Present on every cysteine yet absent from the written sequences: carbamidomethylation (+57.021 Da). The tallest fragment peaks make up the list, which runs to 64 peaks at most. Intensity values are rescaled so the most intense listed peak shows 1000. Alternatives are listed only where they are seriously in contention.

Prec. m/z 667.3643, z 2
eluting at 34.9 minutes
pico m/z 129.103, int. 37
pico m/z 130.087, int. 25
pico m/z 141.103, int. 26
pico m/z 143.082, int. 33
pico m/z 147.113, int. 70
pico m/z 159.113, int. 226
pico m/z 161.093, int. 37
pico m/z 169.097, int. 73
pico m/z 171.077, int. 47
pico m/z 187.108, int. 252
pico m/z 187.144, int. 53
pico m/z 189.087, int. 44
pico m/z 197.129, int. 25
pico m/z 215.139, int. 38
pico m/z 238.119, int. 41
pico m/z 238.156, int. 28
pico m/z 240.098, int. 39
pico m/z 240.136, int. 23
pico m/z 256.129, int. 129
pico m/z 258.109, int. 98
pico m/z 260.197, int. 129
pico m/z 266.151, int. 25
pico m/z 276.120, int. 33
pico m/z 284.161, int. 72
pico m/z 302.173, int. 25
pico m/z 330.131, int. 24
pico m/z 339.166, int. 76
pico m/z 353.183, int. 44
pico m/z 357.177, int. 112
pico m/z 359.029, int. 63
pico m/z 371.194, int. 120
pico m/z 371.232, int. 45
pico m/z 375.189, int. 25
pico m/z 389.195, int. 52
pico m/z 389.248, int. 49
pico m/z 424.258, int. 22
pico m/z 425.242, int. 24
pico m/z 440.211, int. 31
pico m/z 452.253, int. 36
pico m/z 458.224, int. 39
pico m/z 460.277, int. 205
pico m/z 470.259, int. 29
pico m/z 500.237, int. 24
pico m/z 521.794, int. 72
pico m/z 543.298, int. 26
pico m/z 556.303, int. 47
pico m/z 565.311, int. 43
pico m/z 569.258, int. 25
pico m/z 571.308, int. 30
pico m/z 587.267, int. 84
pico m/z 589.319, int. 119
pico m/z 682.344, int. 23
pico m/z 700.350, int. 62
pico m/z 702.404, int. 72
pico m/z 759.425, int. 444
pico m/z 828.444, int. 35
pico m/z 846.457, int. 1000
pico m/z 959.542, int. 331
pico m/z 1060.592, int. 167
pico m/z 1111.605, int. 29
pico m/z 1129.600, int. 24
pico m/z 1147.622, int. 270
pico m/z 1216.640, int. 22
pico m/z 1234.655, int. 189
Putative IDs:
#1 VSSTLSGLEAELK (confidence 99%)
PTMs: none | Chemical formula: C57H100N14O22 | Theoretical neutral mass: 1332.7137 Da | Explained intensity: 83% | Cleavages seen: 11 of 12 | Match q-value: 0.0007 | Residues whose order the peaks leave open: A10-E11
What each peak is: 846.457 (y8), 759.425 (y7), 959.542 (y9), 1147.622 (y11), 187.108 (b2), 159.113 (a2), 460.277 (y4), 1234.655 (y12), 1060.592 (y10), 256.129 (b3-H2O), 260.197 (y2), 371.194 (int. GLEA), 589.319 (y5), 357.177 (b4-H2O), 258.109 (int. SST-H2O), 169.097 (b2-H2O), 702.404 (y6), 284.161 (int. STL-H2O), 521.794 (y10-H2O++), 147.113 (y1), 187.144 (int. TL-CO), 171.077 (int. ST-H2O), 371.232 (y3-H2O), 189.087 (int. ST), 565.311 (y11-H2O++), 215.139 (int. TL), 129.103 (y1-H2O), 161.093 (int. ST-CO), 828.444 (y8-H2O), 276.120 (int. SST), 571.308 (y5-H2O), 470.259 (b5-H2O), 130.087 (y1-NH3), 375.189 (b4), 302.173 (int. STL), 197.129 (int. TL-H2O), 330.131 (int. EAE), 1216.640 (y12-H2O)

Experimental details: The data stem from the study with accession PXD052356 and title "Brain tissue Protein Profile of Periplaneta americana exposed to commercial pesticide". organism=Periplaneta americana. Sample details: material: brain tissue; treatment: commercial pesticide (Laxman Rekha). The digest was prepared with trypsin. Instrument: Q Exactive (fragmentation by HCD).